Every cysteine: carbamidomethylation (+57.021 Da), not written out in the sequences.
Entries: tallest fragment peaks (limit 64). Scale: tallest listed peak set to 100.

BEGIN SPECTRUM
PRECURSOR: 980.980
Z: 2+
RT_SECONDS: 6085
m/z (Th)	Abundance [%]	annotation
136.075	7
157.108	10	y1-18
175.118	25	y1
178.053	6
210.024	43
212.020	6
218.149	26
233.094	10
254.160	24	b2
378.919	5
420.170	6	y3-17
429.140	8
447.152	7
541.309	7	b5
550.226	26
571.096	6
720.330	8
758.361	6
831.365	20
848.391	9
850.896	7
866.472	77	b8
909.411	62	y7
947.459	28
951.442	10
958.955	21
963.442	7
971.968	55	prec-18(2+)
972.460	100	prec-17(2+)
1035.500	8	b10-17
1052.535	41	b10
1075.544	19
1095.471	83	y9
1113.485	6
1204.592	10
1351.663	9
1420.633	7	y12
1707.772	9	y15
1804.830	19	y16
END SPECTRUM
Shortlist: {"RPSVTPLDADCQALMMR": "good, 90%"}
PTMs: only the fixed ones
Elemental formula: C80H137N25O26S3
Theoretical neutral mass: 1959.9329 Da
Intensity explained: 63%
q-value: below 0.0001
Order not fixed by the main ion series: S3-T5, P6-D8, A9-D10, C11-M16

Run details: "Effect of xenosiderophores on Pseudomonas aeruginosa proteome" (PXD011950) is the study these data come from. Derived from Pseudomonas aeruginosa PAO1. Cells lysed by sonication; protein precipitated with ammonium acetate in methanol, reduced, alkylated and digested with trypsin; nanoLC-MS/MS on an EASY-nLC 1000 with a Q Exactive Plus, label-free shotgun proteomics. Conditions of this sample: strain: PAO1; material: cell lysate; medium: iron-starvation medium. Proteolytic enzyme: trypsin.